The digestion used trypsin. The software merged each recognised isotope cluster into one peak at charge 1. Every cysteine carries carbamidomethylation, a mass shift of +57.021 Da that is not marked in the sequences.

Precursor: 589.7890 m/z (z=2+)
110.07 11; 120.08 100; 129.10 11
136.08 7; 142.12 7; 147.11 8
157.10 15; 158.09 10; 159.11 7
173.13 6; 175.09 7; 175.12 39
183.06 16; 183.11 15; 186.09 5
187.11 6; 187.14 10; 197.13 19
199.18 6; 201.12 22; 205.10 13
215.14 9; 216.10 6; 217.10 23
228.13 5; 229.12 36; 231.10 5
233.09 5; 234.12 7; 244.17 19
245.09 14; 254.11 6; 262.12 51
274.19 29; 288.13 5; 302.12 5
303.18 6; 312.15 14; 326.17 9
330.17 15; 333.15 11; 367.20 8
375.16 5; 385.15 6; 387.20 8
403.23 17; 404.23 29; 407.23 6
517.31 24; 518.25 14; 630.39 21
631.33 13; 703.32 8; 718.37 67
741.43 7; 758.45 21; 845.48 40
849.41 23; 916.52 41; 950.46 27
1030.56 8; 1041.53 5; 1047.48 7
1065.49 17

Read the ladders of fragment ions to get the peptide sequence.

For precursor m/z 589.7890 and charge 2+: neutral mass 1177.563 Da.

For the y series, read from the C-terminus and start from water plus a proton (19.018):
y1 175.12: +156.10 = R
y2 274.19: +99.07 = V
y3 403.23: +129.04 = E
y4 518.25: +115.02 = D
y6 718.37: +200.12 = possibly L/I + S, or T + V (order not shown)
y7 849.41: +131.04 = M
y8 950.46: +101.05 = T
y9 1065.49: +115.03 = D
Last y ion to MH+: 113.08 = L/I

b series | from N-terminus | start H+ (1.007):
b2 229.12: +228.11 = possibly D + L/I, or E + V, or M + P (order not shown)
b3 330.17: +101.05 = T

Reading, N- to C-terminus: LDTM[200.12]DEVR (unresolved stretches are given as masses). Any L could be I.

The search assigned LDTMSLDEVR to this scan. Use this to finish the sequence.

Gap 200.12 -> SL (200.116)
Peptide mass: 1177.565 Da (calculated).

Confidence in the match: confident
Annotated peaks: 175.12 y1; 274.19 y2; 403.23 y3; 518.25 y4; 718.37 y6; 849.41 y7; 950.46 y8; 1065.49 y9; 229.12 b2; 330.17 b3; 158.09 y1-NH3; 1047.48 y9-H2O; 312.15 b3-H2O; 201.12 a2